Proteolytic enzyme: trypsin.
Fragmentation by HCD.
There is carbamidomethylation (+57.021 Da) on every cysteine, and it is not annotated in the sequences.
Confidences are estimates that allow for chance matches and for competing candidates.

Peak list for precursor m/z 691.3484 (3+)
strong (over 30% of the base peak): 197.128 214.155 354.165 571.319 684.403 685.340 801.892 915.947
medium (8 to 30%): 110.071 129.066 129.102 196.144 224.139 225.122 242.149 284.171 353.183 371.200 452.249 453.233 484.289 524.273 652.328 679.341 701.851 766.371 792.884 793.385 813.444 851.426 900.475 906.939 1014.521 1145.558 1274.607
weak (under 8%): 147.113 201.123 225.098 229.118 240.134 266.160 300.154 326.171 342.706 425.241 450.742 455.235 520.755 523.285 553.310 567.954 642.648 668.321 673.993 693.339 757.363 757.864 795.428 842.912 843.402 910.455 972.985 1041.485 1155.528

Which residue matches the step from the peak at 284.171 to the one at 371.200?
Here the gap is 87.029, a match for serine (S) with its residue mass of 87.032.

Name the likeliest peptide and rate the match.
QIEVAEKEMNSELSLSHK (0.99)

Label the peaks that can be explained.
{"147.11": "y1", "284.17": "y2", "371.20": "y3", "484.29": "y4", "571.32": "y5", "684.40": "y6", "342.71": "y6(2+)", "813.44": "y7", "900.48": "y8", "450.74": "y8(2+)", "1014.52": "y9", "1145.56": "y10", "1274.61": "y11", "701.85": "y12(2+)", "766.37": "y13(2+)", "801.89": "y14(2+)", "567.95": "y15(3+)", "915.95": "y16(2+)", "242.15": "b2", "851.43": "b15(2+)", "129.10": "y1-H2O", "266.16": "y2-H2O", "553.31": "y5-H2O", "795.43": "y7-H2O", "693.34": "y12-NH3(2+)", "757.36": "y13-H2O(2+)", "757.86": "y13-NH3(2+)", "792.88": "y14-H2O(2+)", "793.39": "y14-NH3(2+)", "906.94": "y16-H2O(2+)", "224.14": "b2-H2O", "225.12": "b2-NH3", "353.18": "b3-H2O", "354.17": "b3-NH3", "452.25": "b4-H2O", "453.23": "b4-NH3", "523.29": "b5-H2O", "524.27": "b5-NH3", "652.33": "b6-H2O", "910.46": "b8-NH3", "455.24": "b8-H2O(2+)", "1041.49": "b9-NH3", "520.76": "b9-H2O(2+)", "1155.53": "b10-NH3", "842.91": "b15-NH3(2+)", "214.16": "a2", "685.34": "precursor-H2O(3+)", "201.12": "internal LS", "225.10": "internal SH", "229.12": "internal EV", "300.15": "internal EVA", "110.07": "imm. H"}